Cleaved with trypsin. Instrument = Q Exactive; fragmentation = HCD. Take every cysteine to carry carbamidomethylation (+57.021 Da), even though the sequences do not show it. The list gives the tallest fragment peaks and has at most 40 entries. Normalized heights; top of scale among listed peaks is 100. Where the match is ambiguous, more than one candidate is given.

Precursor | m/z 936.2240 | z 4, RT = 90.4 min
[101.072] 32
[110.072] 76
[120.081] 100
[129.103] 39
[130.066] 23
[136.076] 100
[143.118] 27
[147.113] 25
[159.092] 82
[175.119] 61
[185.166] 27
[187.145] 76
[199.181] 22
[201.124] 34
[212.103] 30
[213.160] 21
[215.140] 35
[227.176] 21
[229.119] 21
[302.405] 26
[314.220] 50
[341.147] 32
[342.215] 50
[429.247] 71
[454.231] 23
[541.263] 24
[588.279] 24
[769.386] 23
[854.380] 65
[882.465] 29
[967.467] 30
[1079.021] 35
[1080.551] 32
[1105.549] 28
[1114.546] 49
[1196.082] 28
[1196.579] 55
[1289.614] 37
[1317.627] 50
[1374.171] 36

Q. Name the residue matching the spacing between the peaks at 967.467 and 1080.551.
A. The residue mass of leucine or isoleucine (L/I) is 113.084, which matches the gap of 113.084.

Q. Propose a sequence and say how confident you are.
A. K[GG]VSPNELILGWYATGHDITEHSVLIHEYYSR (near certain, 99%)

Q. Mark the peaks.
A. {"110.072": "immonium H", "136.076": "immonium Y", "159.092": "immonium W", "175.119": "y1+", "185.166": "VL-CO internal", "187.145": "IT-CO internal", "199.181": "LI-CO internal", "201.124": "DI-CO internal", "212.103": "PN internal", "213.160": "VL internal", "215.140": "IT internal", "227.176": "LI internal", "229.119": "DI internal", "314.220": "a2+", "341.147": "PNE internal", "342.215": "b2+", "429.247": "b3+", "454.231": "PNEL internal", "588.279": "y4+", "769.386": "b6+", "854.380": "y6+", "882.465": "b7+", "967.467": "y7+", "1079.021": "y18++", "1080.551": "y8+", "1114.546": "y19++", "1196.082": "y20++", "1196.579": "y20++ isotope", "1317.627": "y22++", "1374.171": "y23++"}

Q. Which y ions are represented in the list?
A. y1, y4, y6, y7, y8, y18, y19, y20, y22 and y23.

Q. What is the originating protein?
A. Eukaryotic translation initiation factor 3 subunit F (EIF3F, O00303), residues 162 to 192.

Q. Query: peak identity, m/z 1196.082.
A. The ion observed at m/z 1196.082 is y20++. It represents the last 20 residues (YATGHDITEHSVLIHEYYSR), charge 2+.

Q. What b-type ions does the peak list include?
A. b2, b3, b6 and b7.